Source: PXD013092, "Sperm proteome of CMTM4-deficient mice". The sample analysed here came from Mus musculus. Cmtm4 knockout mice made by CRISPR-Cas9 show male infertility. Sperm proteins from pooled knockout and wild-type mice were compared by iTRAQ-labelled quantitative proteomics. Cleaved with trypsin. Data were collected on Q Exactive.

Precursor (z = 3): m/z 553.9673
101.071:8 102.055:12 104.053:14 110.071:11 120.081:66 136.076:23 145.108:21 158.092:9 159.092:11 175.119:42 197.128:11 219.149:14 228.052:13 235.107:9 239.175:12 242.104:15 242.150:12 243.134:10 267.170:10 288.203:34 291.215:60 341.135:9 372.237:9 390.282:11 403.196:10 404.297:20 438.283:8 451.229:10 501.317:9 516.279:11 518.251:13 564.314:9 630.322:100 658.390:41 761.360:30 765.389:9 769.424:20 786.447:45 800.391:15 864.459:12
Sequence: (itraq4)-EELNMIQGALELR (0.99)
Mods: an iTRAQ 4-plex tag on the N-terminus | Precursor error: +1.0 ppm | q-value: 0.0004 | Taxon: Mus musculus | Precursor neutral mass: 1658.880 Da | Order not fixed by the main ion series: E1-E2, G8-E11
Identified fragments: 101.071 (Imm-Q); 102.055 (Imm-E); 104.053 (Imm-M); 145.108 (whole tag); 158.092 (y1-17); 175.119 (y1); 242.150 (internal IQ); 243.134 (internal EL); 288.203 (y2); 403.196 (b2); 516.279 (b3); 630.322 (b4); 658.390 (y6); 761.360 (b5); 769.424 (y7-17); 786.447 (y7)